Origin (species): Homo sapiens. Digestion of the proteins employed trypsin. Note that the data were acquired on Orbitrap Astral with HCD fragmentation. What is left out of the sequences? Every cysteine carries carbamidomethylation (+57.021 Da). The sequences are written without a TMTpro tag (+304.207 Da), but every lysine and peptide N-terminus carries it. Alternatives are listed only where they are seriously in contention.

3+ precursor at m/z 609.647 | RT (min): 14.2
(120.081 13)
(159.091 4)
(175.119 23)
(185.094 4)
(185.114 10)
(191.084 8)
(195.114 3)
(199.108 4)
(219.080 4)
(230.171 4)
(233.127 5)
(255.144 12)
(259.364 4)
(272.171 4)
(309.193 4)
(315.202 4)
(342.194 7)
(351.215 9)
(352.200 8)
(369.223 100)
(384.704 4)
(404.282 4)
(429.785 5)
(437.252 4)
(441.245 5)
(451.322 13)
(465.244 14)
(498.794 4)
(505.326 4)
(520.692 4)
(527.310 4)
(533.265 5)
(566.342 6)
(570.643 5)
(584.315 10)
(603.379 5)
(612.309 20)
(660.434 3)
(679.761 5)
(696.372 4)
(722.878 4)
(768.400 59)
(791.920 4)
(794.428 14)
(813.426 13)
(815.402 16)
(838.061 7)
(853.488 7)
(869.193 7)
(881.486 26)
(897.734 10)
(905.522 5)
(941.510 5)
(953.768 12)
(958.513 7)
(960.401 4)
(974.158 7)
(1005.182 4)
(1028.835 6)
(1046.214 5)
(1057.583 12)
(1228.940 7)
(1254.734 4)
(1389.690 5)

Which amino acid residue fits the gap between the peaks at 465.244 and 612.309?
The observed gap, 147.065, agrees with the residue mass of phenylalanine (F), 147.068.

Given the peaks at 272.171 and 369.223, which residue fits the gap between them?
Gap of 97.052 observed, consistent with residue mass 97.053 for proline (P).

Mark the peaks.
175.119: y1 +R | 272.171: y2 +P | 369.223: y3 +P | 185.114: y3 2+ | 815.402: y7 | 465.244: b1 +C | 612.309: b2 +F | 768.400: b4 +VG | 881.486: b5 +L | 255.144: y2-NH3 | 351.215: y3-H2O | 352.200: y3-NH3 | 437.252: a1 | 584.315: a2 | 853.488: a5 | 191.084: int MS-CO | 219.080: int MS | 120.081: imm. F

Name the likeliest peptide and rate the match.
1. CFVGLMSMIDPPR (confidence 99%)

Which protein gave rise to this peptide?
Sodium/potassium-transporting ATPase subunit alpha-2 (ATP1A2, P50993), residues 581 to 593 (other genes whose proteins hold it: 1).